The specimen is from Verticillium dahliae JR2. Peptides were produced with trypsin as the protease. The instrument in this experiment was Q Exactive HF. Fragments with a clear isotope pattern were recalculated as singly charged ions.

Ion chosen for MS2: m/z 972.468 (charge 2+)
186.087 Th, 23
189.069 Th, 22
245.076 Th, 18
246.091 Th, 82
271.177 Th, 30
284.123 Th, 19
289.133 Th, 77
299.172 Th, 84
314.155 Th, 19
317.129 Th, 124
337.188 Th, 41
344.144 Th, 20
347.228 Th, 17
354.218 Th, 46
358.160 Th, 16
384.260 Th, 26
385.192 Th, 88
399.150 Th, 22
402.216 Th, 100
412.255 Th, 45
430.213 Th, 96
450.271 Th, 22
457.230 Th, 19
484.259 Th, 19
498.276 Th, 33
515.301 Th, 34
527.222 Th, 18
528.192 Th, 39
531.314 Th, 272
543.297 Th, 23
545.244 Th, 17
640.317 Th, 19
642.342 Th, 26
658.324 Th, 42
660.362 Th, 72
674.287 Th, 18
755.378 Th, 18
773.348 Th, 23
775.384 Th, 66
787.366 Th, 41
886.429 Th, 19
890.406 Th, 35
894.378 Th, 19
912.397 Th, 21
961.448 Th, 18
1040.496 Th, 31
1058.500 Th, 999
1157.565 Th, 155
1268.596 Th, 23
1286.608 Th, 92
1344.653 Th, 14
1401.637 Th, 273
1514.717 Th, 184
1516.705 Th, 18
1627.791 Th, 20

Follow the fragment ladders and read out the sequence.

For the precursor at m/z 972.468 in charge state 2+, the neutral mass is 1942.921 Da.

y ions: C-terminus first, starting mass water plus a proton (19.018):
y? 347.228: +328.210 = a gap, left open
y? 531.314: +184.086 = a gap that could be P + S
y? 660.362: +129.048 = E
y? 775.384: +115.022 = D
y? 890.406: +115.022 = D
y? 961.448: +71.042 = A
y? 1058.500: +97.052 = P
y? 1157.565: +99.065 = V
y? 1286.608: +129.043 = E
y? 1401.637: +115.029 = D
y? 1514.717: +113.080 = L/I
y? 1627.791: +113.074 = L/I
The last y ion falls 316.14 short of MH+, which corresponds to a gap that could be C(+57.02) + R

Here is the b series, read from the N-terminus and starting from a proton (1.007):
b2 189.069: +188.062 = a gap that could be G + M, or S + T
b3 246.091: +57.022 = G
b4 317.129: +71.038 = A
b5 430.213: +113.084 = L/I
b6 543.297: +113.084 = L/I
b7 658.324: +115.027 = D
b8 787.366: +129.042 = E
b9 886.429: +99.063 = V

Result: [gap 188.062]GALLDEVPADDE[gap 184.086][gap 328.210], incomplete where a mass is shown. Leu and Ile weigh the same, so both are written L.

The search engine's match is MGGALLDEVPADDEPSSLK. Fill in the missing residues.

188.062: MG, 188.062 by calculation
184.086: PS, 184.085 by calculation
328.210: SLK, 328.211 by calculation
Its calculated mass is 1942.919 Da, and the precursor gives 1942.921.

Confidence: confident, 99%
Peak annotations: internal GGA = 186.087, b2 = 189.069, internal DE = 245.076, b3 = 246.091, internal PAD = 284.123, a4 = 289.133, internal GGAL = 299.172, b4 = 317.129, internal DEV = 344.144, y3 = 347.228, internal LDE = 358.160, internal PADD = 399.150, a5 = 402.216, b5 = 430.213, internal LDEV = 457.230, a6 = 515.301, internal PADDE = 528.192, y5 = 531.314, b6 = 543.297, b7-H2O = 640.317, y6-H2O = 642.342, b7 = 658.324, y6 = 660.362, y7 = 775.384, b8 = 787.366, b9 = 886.429, y8 = 890.406, y9 = 961.448, y10-H2O = 1040.496, y10 = 1058.500, y11 = 1157.565, y12-H2O = 1268.596, y12 = 1286.608, y13 = 1401.637, y14 = 1514.717, y15 = 1627.791